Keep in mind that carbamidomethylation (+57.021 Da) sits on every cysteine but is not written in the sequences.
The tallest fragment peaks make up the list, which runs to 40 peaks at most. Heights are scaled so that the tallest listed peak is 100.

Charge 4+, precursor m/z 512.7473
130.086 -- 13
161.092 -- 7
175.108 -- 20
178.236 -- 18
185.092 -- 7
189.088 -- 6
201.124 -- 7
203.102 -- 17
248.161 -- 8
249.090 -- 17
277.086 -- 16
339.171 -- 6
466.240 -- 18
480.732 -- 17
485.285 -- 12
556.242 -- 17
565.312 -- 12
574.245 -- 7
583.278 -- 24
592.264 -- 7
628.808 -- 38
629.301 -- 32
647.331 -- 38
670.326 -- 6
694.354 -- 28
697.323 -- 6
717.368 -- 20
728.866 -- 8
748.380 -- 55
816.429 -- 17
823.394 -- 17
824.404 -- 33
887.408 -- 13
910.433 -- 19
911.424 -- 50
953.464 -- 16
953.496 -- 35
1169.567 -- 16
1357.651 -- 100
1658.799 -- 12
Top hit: TTSTSNVTSTDHVGQHFTK (confidence 0.99)
Modifications: none; Formula: C85H134N26O33; Precursor mass error: -0.3 ppm; Cleavages seen: 9 of 18; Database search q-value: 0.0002; Species: Trichoplusia ni
What each peak is: y12 1357.651, y11²⁺ 628.808, y8 953.496, a2 175.108, y6 717.368, b2 203.102, y7 816.429, y10 1169.567, y1-NH3 130.086, y2 248.161, y13²⁺ 728.866, b6-H2O 574.245, b2-H2O 185.092, b6 592.264, y12-H2O²⁺ 670.326

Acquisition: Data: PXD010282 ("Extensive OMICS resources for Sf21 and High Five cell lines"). Species in the dataset: Spodoptera frugiperda and Trichoplusia ni. The digesting enzyme was trypsin. Where isotope peaks gave a fragment's charge, it was converted to its singly charged m/z.